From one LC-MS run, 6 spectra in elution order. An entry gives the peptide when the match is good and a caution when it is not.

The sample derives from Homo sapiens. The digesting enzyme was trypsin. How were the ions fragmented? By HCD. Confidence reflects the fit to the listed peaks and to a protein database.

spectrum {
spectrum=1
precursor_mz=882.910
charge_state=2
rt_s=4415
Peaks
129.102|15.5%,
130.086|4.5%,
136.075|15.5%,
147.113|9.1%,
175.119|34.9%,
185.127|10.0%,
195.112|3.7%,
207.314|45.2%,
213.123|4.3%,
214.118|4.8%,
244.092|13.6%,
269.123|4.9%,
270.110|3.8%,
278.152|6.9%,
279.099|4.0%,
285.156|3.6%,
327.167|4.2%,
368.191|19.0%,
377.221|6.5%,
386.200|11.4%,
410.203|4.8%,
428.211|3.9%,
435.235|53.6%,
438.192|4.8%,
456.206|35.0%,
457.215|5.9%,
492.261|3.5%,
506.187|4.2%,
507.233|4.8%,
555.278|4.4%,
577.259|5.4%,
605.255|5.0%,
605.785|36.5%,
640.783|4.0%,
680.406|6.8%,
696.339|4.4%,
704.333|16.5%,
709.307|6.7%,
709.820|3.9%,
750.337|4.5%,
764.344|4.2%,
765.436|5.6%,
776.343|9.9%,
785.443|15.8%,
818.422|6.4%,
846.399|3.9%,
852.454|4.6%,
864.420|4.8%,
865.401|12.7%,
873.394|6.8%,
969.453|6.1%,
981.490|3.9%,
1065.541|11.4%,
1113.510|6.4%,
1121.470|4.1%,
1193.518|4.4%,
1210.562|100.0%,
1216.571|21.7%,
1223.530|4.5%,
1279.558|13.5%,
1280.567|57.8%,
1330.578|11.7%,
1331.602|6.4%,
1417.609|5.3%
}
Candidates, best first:
  [+42.0106]-GLGGEVPGSHQGPDPYR 0.90
Calculated monoisotopic mass: 1763.8227 Da
Measured neutral mass: 1763.805 Da
Residues whose order the peaks leave open: G1-L2, G8-S9, H10-Q11, G12-D14, P15-Y16
Marked peaks: {"175.12": "y1", "435.24": "y3", "704.33": "y6", "969.45": "y8", "1113.51": "y10", "1210.56": "y11", "605.79": "y11²⁺", "213.12": "b2", "327.17": "b4", "456.21": "b5", "555.28": "b6", "195.11": "b2-H2O", "185.13": "a2", "428.21": "a5", "244.09": "GGE internal", "270.11": "GPD internal", "507.23": "PGSHQ internal", "136.08": "Imm-Y"}

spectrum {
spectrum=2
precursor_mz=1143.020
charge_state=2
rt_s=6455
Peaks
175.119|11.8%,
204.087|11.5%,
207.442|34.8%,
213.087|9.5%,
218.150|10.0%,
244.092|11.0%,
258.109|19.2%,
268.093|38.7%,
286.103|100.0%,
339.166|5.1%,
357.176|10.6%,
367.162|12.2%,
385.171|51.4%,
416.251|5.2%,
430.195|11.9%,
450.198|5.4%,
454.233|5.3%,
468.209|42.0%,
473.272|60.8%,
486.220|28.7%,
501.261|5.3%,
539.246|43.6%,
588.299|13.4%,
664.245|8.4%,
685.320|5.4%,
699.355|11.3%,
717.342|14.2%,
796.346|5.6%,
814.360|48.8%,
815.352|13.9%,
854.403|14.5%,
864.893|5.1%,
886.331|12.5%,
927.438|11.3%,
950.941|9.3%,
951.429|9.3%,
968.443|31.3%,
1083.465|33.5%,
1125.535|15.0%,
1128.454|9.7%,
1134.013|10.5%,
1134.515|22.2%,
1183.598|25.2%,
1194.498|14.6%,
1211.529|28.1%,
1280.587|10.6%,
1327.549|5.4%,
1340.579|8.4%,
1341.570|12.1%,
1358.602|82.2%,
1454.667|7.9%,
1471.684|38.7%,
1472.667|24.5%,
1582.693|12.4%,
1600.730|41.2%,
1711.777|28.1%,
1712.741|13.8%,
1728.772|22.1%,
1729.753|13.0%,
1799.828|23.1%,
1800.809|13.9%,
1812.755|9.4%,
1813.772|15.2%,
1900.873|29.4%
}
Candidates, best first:
  [+42.0106]-DQVTAQEIFQDNHEDGPTAK 0.99
Calculated monoisotopic mass: 2284.0244 Da
Measured neutral mass: 2284.025 Da
Residues whose order the peaks leave open: D1-Q2, P17-T18, A19-K20
Marked peaks: {"218.15": "y2", "416.25": "y4", "473.27": "y5", "588.30": "y6", "717.34": "y7", "854.40": "y8", "968.44": "y9", "1083.47": "y10", "1211.53": "y11", "1358.60": "y12", "1471.68": "y13", "1600.73": "y14", "1728.77": "y15", "864.89": "y15²⁺", "1799.83": "y16", "1900.87": "y17", "950.94": "y17²⁺", "286.10": "b2", "385.17": "b3", "486.22": "b4", "685.32": "b6", "814.36": "b7", "927.44": "b8", "1812.76": "b15", "951.43": "y9-NH3", "1194.50": "y11-NH3", "1340.58": "y12-H2O", "1341.57": "y12-NH3", "1454.67": "y13-NH3", "1582.69": "y14-H2O", "1711.78": "y15-NH3", "268.09": "b2-H2O", "367.16": "b3-H2O", "468.21": "b4-H2O", "539.25": "b5-H2O", "796.35": "b7-H2O", "258.11": "a2", "357.18": "a3", "1134.01": "precursor-H2O²⁺", "1134.52": "precursor-NH3²⁺", "244.09": "QD internal", "430.20": "TAQE internal", "1813.77": "b15 M+1"}

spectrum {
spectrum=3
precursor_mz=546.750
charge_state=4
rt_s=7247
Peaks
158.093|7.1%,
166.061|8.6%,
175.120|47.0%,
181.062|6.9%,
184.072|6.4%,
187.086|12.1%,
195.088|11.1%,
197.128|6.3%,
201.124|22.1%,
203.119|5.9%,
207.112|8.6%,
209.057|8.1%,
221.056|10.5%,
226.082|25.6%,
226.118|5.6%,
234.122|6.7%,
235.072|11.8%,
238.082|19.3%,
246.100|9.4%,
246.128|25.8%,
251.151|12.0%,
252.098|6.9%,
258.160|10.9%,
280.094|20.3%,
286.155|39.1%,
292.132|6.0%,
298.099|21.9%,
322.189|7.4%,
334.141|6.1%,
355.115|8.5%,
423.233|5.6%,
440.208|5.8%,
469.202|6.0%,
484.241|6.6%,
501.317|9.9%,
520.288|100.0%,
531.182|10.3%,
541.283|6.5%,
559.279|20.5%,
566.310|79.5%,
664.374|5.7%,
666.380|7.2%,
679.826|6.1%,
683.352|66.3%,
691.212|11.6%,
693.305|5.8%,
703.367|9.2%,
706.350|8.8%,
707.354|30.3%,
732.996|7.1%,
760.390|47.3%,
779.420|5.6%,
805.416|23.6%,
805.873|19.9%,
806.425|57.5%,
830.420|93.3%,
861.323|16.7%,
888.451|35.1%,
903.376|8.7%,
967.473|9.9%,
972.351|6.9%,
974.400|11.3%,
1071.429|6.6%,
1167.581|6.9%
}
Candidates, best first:
  NQAVC[+57.0215]HDYDIHFYPTFR selected as M+1 0.85
Calculated monoisotopic mass: 2181.9691 Da
Measured neutral mass: 2182.971 Da (M+1 peak)
Residues whose order the peaks leave open: N1-C5, H6-D7, Y8-I10
Marked peaks: {"175.12": "y1", "322.19": "y2", "423.23": "y3", "520.29": "y4", "683.35": "y5", "830.42": "y6", "967.47": "y7", "484.24": "y7²⁺", "679.83": "y10²⁺", "805.87": "y12²⁺", "158.09": "y1-NH3", "203.12": "y3-H2O²⁺", "226.08": "b2-NH3", "286.16": "a3", "531.18": "HDYD internal"}

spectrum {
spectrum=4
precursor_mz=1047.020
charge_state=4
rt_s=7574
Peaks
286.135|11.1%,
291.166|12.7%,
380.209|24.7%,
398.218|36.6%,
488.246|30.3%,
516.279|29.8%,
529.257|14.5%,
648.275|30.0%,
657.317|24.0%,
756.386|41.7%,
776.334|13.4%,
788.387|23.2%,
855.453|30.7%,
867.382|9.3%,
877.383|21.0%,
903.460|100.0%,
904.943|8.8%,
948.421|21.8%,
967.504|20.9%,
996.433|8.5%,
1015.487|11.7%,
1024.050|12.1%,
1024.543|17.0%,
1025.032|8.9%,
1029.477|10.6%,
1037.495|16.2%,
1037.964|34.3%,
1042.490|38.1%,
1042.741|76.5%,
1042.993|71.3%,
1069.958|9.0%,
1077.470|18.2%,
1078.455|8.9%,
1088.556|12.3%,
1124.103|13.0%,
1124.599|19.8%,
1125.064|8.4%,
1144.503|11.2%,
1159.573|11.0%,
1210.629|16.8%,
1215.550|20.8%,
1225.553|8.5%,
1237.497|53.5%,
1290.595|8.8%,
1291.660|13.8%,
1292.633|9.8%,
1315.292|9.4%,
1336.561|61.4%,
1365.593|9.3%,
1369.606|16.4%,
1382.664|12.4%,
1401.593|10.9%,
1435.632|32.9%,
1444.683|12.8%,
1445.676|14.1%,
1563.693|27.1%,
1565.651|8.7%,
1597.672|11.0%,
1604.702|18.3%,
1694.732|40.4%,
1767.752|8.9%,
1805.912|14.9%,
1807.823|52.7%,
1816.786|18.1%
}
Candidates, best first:
  QNIDAGERPC[+57.0215]LQGYYTAAELKPVLDRPPQDSNAPGASGK selected as M+1 0.80
Measured neutral mass: 4184.051 Da (M+1 peak)
Marked peaks: {"291.17": "y3", "516.28": "y6", "788.39": "y9", "1805.91": "y18", "903.46": "y18²⁺", "967.50": "y19²⁺", "1024.05": "y20²⁺", "1291.66": "y25²⁺", "1024.54": "y20²⁺ M+1"}

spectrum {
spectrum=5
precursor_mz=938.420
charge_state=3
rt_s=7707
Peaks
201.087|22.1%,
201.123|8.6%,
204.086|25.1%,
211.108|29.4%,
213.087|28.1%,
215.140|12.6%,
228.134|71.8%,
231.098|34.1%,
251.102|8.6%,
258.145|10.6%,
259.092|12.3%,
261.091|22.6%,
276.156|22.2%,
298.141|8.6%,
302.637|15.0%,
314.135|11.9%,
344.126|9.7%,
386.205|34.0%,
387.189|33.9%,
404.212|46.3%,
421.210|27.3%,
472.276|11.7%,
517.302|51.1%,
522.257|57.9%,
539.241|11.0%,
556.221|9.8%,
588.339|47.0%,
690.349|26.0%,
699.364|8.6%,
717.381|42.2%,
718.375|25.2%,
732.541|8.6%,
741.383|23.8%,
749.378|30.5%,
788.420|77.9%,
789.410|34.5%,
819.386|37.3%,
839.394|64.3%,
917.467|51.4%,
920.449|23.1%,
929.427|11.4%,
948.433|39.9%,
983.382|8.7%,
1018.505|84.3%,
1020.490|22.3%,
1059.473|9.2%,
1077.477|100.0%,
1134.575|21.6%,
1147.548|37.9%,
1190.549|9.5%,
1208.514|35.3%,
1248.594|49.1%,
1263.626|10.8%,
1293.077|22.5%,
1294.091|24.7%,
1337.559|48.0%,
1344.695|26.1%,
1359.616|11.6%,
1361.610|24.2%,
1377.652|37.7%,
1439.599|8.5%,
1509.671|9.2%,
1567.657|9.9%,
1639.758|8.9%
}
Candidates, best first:
  VQPPPETPAEEEMETETEAEALQEK selected as M+1 0.90
Calculated monoisotopic mass: 2811.2644 Da
Measured neutral mass: 2812.238 Da (M+1 peak)
Residues whose order the peaks leave open: V1-Q2, P3-T7, P8-A9, E10-M13, T17-E18, E24-K25
Marked peaks: {"276.16": "y2", "404.21": "y3", "517.30": "y4", "588.34": "y5", "717.38": "y6", "788.42": "y7", "1018.51": "y9", "1147.55": "y10", "1248.59": "y11", "1377.65": "y12", "1293.08": "y23²⁺", "228.13": "b2", "749.38": "b7", "917.47": "b9", "258.15": "y2-H2O", "386.21": "y3-H2O", "387.19": "y3-NH3", "699.36": "y6-H2O", "1359.62": "y12-H2O", "211.11": "b2-NH3", "201.09": "AE internal", "213.09": "ET-H2O internal", "231.10": "ET internal", "259.09": "EE internal", "261.09": "EM internal", "298.14": "PAE internal", "421.21": "PPPE internal", "522.26": "PPPET internal"}

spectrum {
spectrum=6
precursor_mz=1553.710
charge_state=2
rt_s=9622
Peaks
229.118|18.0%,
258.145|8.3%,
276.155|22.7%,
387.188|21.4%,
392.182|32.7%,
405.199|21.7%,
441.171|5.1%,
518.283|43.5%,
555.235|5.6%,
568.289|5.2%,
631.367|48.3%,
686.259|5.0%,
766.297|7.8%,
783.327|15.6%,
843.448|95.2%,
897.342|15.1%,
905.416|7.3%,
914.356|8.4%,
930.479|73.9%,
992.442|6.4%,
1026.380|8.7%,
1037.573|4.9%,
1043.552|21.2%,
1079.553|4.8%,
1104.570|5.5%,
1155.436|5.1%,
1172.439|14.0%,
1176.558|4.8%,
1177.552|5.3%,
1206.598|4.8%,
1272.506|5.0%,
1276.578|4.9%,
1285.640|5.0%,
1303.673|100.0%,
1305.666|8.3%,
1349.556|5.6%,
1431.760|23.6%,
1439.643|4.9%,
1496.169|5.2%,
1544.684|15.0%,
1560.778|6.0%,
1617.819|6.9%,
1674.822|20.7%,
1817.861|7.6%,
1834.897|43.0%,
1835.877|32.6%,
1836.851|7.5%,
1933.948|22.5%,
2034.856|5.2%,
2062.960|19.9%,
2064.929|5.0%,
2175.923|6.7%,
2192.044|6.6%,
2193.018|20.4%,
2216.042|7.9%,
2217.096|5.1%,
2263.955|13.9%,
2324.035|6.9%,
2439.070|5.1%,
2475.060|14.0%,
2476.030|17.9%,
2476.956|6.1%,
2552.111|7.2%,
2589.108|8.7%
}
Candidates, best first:
  DIYYNN[+0.9840]MEEVC[+57.0215]GGEKPYLSPDILEEK 0.40
  DIYYNNMEEVC[+57.0215]GGEKPYLSPDILEEK selected as M+1 0.30
  DIYYN[+0.9840]NMEEVC[+57.0215]GGEKPYLSPDILEEK 0.30
Measured neutral mass: 3105.405 Da
Marked peaks under the best match: {"276.16": "y2", "405.20": "y3", "518.28": "y4", "631.37": "y5", "843.45": "y7", "930.48": "y8", "1043.55": "y9", "1303.67": "y11", "1431.76": "y12", "1617.82": "y14", "1834.90": "y16", "1933.95": "y17", "2062.96": "y18", "2192.04": "y19", "2552.11": "y22", "1276.58": "y22²⁺", "1439.64": "y24²⁺", "1496.17": "y25²⁺", "229.12": "b2", "392.18": "b3", "555.24": "b4", "1272.51": "b10", "2263.96": "b19", "2476.03": "b21", "2589.11": "b22", "258.15": "y2-H2O", "387.19": "y3-H2O", "1817.86": "y16-NH3", "766.30": "b6-H2O", "897.34": "b7-H2O", "1026.38": "b8-H2O", "1155.44": "b9-H2O", "1544.68": "precursor-H2O²⁺"}